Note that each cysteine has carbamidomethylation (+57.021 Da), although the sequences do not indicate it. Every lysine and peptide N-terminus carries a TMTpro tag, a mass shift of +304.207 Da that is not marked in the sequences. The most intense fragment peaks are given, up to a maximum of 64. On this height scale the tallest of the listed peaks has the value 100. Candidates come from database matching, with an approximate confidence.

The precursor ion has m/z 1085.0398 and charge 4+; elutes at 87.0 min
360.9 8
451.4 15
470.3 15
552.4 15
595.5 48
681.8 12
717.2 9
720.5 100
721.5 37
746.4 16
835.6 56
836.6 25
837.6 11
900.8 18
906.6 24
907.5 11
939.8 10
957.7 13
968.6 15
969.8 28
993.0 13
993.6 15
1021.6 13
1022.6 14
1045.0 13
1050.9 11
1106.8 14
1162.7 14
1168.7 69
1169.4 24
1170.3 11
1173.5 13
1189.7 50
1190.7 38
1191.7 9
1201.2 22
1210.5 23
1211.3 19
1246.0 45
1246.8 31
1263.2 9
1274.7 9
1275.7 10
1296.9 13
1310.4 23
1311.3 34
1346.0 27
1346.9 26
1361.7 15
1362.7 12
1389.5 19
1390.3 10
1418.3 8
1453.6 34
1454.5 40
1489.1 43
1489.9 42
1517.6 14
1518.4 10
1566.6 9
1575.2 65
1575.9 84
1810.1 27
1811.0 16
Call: SPEQPAGSDTPSELVLSGHGPAAEASGAAGDPADADPATK
Match confidence: 90%
PTMs: only the fixed ones | Calculated monoisotopic mass: 4336.1228 Da | Matched intensity: 55% | Bond coverage: 18 of 39 | Protein's organism: Rattus norvegicus | Residues whose order the peaks leave open: S1-Q4, P5-D9, P11-S17, G18-A22, E24-A25, G27-A28, P32-A33, P37-A38
Annotation:
360.9  y(4)²⁺
451.4  y(1)
552.4  y(2)
595.5  y(9)²⁺
717.2  y(12)²⁺
720.5  y(4)
721.5  y(4) isotope
746.4  b(4)
835.6  y(5)
836.6  y(5) isotope
906.6  y(6)
907.5  y(6) isotope
1021.6  y(7)
1169.4  y(23)²⁺
1173.5  b(9)
1189.7  y(9)
1190.7  y(9) isotope
1201.2  b(22)-H2O²⁺
1210.5  b(22)²⁺
1246.0  b(23)²⁺
1274.7  b(10)
1310.4  b(24)²⁺ or y(26)-H2O²⁺
1346.0  b(25)²⁺
1361.7  y(11)
1362.7  y(11) isotope
1389.5  b(26)²⁺
1453.6  b(28)²⁺
1489.1  b(29)²⁺
1517.6  b(30)²⁺
1575.2  b(31)²⁺

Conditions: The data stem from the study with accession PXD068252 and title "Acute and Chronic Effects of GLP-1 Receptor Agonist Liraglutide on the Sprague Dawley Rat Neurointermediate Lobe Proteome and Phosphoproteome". Species: Rattus norvegicus. Trypsin digestion, TMTpro 16-plex labelling, high pH reversed-phase fractionation (20 fractions), optional TiO2/FeNTA phosphopeptide enrichment, nano-LC-MS/MS on Orbitrap Fusion Lumos. Conditions of this sample: material: neurointermediate lobe of pituitary; strain: Sprague Dawley; fraction: 10. Digestion was done with trypsin. Acquired on Orbitrap Fusion Lumos with CID. Fragment masses are of low resolution, good to about 0.5 m/z.